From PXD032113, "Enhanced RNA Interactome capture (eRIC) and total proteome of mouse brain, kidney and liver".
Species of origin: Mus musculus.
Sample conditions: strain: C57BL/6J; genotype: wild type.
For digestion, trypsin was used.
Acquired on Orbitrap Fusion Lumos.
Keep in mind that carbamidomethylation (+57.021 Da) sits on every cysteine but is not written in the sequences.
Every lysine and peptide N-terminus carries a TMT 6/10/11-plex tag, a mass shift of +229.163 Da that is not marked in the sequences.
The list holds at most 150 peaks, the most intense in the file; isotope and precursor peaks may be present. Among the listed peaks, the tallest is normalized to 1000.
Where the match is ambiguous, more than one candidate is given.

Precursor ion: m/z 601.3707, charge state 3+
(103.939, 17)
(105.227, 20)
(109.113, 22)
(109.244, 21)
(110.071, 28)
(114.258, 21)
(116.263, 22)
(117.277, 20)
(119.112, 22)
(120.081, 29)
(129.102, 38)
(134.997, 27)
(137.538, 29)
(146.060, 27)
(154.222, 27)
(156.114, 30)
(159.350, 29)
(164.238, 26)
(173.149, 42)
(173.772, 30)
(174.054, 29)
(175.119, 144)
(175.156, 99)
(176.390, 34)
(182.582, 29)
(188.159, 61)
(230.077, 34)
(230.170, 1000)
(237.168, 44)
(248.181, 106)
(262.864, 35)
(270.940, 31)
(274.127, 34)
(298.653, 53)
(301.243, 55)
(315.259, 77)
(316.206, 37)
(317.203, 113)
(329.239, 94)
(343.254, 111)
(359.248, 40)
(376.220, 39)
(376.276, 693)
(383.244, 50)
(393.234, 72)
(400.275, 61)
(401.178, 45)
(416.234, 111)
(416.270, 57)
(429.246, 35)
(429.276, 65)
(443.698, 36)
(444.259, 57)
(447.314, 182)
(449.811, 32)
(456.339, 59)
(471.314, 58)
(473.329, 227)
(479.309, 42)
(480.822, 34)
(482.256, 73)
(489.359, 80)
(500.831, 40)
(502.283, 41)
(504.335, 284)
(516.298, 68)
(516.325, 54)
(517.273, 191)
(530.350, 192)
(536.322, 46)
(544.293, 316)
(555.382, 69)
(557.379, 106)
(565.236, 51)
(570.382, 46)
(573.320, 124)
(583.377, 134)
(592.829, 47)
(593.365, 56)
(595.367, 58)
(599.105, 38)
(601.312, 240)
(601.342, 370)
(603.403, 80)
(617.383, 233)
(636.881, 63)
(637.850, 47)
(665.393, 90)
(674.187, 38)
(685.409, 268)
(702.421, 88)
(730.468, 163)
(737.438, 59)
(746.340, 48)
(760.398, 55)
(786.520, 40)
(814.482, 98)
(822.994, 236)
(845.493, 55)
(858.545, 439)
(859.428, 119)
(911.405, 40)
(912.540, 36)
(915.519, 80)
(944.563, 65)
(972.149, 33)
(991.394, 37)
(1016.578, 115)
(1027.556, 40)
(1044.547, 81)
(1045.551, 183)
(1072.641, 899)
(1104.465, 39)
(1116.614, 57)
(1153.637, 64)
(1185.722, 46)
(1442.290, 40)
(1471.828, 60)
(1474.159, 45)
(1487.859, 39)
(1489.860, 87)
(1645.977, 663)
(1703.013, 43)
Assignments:
m/z 230.170: tag ion
m/z 1072.641: b6
m/z 376.276: y1
m/z 858.545: b4
m/z 617.383: y4
m/z 473.329: y2
m/z 530.350: y3
m/z 730.468: y5
m/z 329.239: b1
m/z 665.393: b9(2+)
m/z 944.563: y7
m/z 636.881: b8(2+)
m/z 737.438: y10(2+)
m/z 595.367: prec-18(3+)
m/z 1116.614: y9
m/z 593.365: b7(2+)
m/z 301.243: a1
m/z 845.493: y6
m/z 1185.722: b7
m/z 237.168: y2(2+)
m/z 479.309: b5(2+)
m/z 359.248: y1-17
Possible peptides:
1. VKGDVDISGPK (prob. 99%)
Modifications: only the fixed ones
Molecular formula: C72[13C]12H143N16[15N]3O23
Theoretical neutral mass: 1801.0918 Da
Intensity explained: 37%
Bonds covered: 9 of 10
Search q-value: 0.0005
From protein: AHNAK nucleoprotein (Ahnak, E9Q616)
Protein positions: 3035-3045
Neutral mass: 1801.090 Da
Stretches of unproven order: G3-D4